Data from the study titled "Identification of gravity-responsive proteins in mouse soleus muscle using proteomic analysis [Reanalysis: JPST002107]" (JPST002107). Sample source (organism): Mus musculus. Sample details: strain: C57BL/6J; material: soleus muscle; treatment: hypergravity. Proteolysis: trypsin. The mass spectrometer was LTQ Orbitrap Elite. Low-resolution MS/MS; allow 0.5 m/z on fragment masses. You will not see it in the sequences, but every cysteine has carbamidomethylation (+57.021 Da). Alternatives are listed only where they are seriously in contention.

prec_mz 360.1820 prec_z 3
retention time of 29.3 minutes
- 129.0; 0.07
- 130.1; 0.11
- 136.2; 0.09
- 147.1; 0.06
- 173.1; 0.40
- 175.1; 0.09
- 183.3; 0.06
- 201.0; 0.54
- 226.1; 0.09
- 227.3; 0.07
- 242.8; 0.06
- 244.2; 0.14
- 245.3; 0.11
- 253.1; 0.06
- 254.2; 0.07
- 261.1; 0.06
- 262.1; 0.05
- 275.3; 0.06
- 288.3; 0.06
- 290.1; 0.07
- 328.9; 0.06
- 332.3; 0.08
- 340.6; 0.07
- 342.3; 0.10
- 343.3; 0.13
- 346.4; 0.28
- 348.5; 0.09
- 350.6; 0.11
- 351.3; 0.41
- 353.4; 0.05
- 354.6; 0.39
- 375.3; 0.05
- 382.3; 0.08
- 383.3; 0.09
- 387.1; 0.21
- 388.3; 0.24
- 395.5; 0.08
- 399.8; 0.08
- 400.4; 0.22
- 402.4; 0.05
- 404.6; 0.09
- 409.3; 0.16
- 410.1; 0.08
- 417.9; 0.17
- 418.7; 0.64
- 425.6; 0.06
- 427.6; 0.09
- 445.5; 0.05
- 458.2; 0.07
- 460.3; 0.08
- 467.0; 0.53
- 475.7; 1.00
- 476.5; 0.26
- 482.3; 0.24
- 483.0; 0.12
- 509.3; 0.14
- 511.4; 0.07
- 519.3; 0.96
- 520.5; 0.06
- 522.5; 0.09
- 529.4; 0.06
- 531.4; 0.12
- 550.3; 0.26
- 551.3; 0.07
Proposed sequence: RSVGEMASNK
Conf.: 99%
Competing matches: -
PTMs: none
Formula: C42H75N15O16S
Monoisotopic mass: 1077.5237 Da
Precursor error: +0.4 ppm
Share of listed intensity explained: 30%
Bonds covered: 6 of 9
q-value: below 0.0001
Observed mass: 1077.524 Da
Annotation:
| m/z | ion |
|---|---|
| 261.1 | y(2) |
| 550.3 | y(5) |
| 418.7 | y(8)²⁺ |
| 244.2 | b(2) |
| 343.3 | b(3) |
| 400.4 | b(4) |
| 201.0 | b(4)²⁺ |
| 529.4 | b(5) |
| 467.0 | b(9)²⁺ |
| 382.3 | b(4)-H2O |
| 383.3 | b(4)-NH3 |
| 354.6 | p-H2O³⁺ |
| 551.3 | y(5) 13C |